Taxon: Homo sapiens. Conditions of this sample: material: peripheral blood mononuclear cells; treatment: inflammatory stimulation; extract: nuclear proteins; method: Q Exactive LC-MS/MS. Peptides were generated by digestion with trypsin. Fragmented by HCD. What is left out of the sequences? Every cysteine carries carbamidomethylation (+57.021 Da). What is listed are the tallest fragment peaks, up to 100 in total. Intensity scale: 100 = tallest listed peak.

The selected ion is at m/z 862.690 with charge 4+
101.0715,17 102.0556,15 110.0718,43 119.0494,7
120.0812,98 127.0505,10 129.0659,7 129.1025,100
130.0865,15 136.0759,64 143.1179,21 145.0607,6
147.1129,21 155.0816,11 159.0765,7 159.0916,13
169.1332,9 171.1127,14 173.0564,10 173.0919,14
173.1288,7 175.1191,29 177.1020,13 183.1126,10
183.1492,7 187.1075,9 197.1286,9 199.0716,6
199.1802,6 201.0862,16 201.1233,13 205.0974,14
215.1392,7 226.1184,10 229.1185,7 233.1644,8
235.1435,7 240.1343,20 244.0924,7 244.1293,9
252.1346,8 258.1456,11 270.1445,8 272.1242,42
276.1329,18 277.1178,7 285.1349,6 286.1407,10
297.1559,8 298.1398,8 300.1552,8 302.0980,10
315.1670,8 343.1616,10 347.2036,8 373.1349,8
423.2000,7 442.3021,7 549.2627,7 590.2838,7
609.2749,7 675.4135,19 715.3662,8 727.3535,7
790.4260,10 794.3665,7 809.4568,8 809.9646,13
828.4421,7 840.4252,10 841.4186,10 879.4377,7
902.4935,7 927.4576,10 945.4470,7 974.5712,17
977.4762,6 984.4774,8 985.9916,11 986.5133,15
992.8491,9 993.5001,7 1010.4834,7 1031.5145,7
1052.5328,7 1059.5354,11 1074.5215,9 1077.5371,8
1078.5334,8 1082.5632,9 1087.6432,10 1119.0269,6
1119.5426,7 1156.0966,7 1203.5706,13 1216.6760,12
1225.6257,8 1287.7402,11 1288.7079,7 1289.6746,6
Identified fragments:
101.0715 imm. Q
102.0556 imm. E
110.0718 imm. H
120.0812 imm. F
129.1025 y1-H2O
130.0865 y1-NH3
145.0607 a2
147.1129 y1
173.0564 b2
183.1126 y5 3+
240.1343 int(GTV-H2O)
244.1293 a3
258.1456 int(GTV)
272.1242 b3
286.1407 int(DVA)
300.1552 int(VAE)
302.0980 int(EGD)
315.1670 a4
343.1616 b4
373.1349 int(AEGD)
675.4135 y6
790.4260 y7
974.5712 y9
1082.5632 y20 2+
1087.6432 y10
1156.0966 y21 2+
1216.6760 y11
1287.7402 y12
Shortlist:
1. GDVAEGDLIEHFSQFGTVEKAEIIADKQSGKK isolated at M+1 (confidence 70%)
2. GDVAEGDLIEHFSQ(+0.98)FGTVEKAEIIADKQSGKK (confidence 20%)
Source protein: Heterogeneous nuclear ribonucleoprotein A0 (HNRNPA0, Q13151)
Position in protein: 107-138
Species: Homo sapiens
Neutral mass: 3446.731 Da (M+1 peak)